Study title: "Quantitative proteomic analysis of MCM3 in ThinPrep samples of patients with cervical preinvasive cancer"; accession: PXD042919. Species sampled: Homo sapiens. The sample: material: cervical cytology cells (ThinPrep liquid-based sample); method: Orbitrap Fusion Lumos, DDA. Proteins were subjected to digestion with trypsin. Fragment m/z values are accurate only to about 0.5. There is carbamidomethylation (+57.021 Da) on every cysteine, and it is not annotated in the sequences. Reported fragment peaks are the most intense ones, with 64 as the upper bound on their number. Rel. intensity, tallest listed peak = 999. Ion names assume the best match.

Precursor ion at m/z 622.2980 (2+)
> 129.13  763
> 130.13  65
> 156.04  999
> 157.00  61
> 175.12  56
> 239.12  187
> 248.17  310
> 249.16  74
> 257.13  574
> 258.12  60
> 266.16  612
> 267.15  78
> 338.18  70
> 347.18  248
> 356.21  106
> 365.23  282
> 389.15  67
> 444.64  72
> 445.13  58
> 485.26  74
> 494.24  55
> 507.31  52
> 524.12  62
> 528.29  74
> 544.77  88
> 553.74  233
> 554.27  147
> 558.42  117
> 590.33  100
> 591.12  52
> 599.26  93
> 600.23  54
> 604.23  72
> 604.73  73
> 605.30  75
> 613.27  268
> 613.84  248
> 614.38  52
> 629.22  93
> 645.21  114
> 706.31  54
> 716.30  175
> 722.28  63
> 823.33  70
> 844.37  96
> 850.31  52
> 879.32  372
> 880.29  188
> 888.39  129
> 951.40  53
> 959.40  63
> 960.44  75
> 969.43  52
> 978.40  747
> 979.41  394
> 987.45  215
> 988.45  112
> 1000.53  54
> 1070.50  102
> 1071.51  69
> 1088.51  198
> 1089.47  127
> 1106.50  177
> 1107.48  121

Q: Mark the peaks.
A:
156.04 → y1
239.12 → y2-H2O
248.17 → b2-H2O
257.13 → y2
266.16 → b2
338.18 → y3-H2O
347.18 → b3-H2O
356.21 → y3
365.23 → b3
485.26 → y4
494.24 → b8²⁺
528.29 → b4
544.77 → b9²⁺ or y9-H2O²⁺
553.74 → y9²⁺
599.26 → b5
613.27 → precursor-H2O²⁺
645.21 → y5
716.30 → y6
879.32 → y7
880.29 → y7+i
888.39 → b7
960.44 → y8-H2O
969.43 → b8-H2O
978.40 → y8
979.41 → y8+i
987.45 → b8
988.45 → b8+i
1070.50 → b9-H2O
1088.51 → b9
1106.50 → y9
1107.48 → y9+i

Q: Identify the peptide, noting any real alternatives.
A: HKVYACEVTH
Reliability: 99%

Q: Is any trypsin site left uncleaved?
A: Yes, 1: after K2.

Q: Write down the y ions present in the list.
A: y1, y2, y3, y4, y5, y6, y7, y8 and y9.

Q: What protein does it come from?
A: Immunoglobulin kappa constant (IGKC, P01834), residues 82 to 91; it is shared, with other genes numbering 1.

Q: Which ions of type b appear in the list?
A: b2, b3, b4, b5, b7, b8 and b9.